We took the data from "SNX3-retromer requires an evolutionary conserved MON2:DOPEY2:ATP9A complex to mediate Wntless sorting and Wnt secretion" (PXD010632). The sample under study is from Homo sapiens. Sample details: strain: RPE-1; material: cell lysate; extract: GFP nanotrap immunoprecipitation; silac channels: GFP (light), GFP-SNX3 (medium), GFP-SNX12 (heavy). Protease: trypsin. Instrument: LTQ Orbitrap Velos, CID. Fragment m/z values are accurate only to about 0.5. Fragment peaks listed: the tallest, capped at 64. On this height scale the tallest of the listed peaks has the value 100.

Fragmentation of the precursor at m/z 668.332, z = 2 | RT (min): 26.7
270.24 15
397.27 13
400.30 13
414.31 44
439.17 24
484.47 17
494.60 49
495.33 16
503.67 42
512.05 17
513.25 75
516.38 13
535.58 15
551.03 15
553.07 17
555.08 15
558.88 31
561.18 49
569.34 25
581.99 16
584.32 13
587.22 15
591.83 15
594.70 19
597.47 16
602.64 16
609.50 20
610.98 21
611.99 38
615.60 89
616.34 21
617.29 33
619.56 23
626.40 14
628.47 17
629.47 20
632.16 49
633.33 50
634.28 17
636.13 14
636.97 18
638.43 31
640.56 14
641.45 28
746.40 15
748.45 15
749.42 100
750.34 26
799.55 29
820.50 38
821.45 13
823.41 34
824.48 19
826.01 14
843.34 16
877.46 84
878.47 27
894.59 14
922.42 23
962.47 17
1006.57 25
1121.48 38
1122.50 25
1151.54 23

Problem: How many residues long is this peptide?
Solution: 12 residues long.

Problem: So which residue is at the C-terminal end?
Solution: Residue: arginine (R).

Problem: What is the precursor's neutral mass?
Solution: That works out to 1334.649 Da: (m/z − 1.00728) × 2.

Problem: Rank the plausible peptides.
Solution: LTDEGAVHVNDR[Label:13C(6)15N(4)]
Confidence: almost certain
Lower-ranked matches: none found

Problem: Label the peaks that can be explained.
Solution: y3 at 414.31; y4 at 513.25; y6 at 749.42; y7 at 820.50; y8 at 877.46; y9 at 1006.57; y9(2+) at 503.67; y10 at 1121.48; y10(2+) at 561.18; y11(2+) at 611.99; b5 at 516.38; b6 at 587.22; b8 at 823.41; b9 at 922.42; b11 at 1151.54; y5-NH3 at 633.33; b6-H2O at 569.34; y5-NH3 isotope at 634.28; y6 isotope at 750.34; y7 isotope at 821.45; b8 isotope at 824.48; y8 isotope at 878.47; y10 isotope at 1122.50

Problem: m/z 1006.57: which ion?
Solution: The peak at m/z 1006.57 is y9: the last 9 residues (EGAVHVNDR), charge 1+.